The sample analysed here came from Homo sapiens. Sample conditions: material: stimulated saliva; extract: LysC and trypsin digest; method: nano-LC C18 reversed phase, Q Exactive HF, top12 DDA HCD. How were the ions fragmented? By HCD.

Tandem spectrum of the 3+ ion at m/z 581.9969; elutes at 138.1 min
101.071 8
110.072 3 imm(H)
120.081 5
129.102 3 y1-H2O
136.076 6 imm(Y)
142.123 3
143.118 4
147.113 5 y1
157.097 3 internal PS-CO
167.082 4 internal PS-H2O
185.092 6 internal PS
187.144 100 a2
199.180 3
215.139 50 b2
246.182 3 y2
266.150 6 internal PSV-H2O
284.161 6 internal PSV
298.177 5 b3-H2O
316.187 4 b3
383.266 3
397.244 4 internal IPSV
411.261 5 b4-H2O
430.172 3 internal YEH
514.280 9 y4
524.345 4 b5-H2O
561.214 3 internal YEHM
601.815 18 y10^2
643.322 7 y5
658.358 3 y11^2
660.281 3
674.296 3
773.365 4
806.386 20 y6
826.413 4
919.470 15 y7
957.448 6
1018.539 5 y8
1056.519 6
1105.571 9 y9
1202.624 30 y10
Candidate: TLTIIPSVIYEHMVK
Estimated confidence: firm, 99%
Could also be: none found
Bonds covered: 12 of 14
Protein match: Syntenin-2 (SDCBP2, Q9H190)
Location: 260-274
Taxon: Homo sapiens
Residues the ladder does not order: T1-L2, H12-M13